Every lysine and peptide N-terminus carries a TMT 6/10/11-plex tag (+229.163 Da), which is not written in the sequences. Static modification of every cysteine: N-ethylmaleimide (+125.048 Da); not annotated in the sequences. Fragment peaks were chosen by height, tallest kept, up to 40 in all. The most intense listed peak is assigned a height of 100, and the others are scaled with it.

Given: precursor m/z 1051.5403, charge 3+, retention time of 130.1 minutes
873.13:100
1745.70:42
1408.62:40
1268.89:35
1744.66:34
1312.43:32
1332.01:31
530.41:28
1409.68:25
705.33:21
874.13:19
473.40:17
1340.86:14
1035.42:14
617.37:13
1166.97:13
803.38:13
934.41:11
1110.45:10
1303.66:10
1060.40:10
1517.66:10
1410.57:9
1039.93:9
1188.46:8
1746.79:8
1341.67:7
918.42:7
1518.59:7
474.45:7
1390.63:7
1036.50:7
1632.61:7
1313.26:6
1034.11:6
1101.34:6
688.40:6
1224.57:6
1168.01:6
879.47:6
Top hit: CELSSSVQTDINLPYLTMDASGPK
Certainty: 0.99
Calculated mass: 3151.5823 Da
Precursor error: +5.3 ppm
Share of listed intensity explained: 83%
Backbone bonds with an ion: 11 of 23
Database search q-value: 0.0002
Organism: Mus musculus
Order not shown by the fragments: C1-V7, T9-I11, N12-L13, P14-L16, P23-K24
Matched peaks:
y2	473.40
y2 isotope	474.45
y3	530.41
y4	617.37
y5	688.40
y11(2+)	705.33
y6	803.38
b13(2+)	873.13
y7	934.41
y8	1035.42
y8 isotope	1036.50
b7	1060.40
b17(2+)	1110.45
b18-H2O(2+) or b18-NH3(2+)	1166.97
b8	1188.46
b20(2+)	1268.89
b21(2+)	1312.43
b22-H2O(2+)	1332.01
b22(2+)	1340.86
y11-H2O	1390.63
y11	1408.62
y11 isotope	1409.68
b11	1517.66
b11 isotope	1518.59
b13	1744.66
b13 isotope	1745.70

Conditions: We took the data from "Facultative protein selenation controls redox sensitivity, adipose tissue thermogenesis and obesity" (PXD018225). Origin (species): Mus musculus. The proteins underwent trypsin digestion. For these measurements the instrument was LTQ Orbitrap Velos and fragmentation was done by CID. Fragment masses are of low resolution, good to about 0.5 m/z.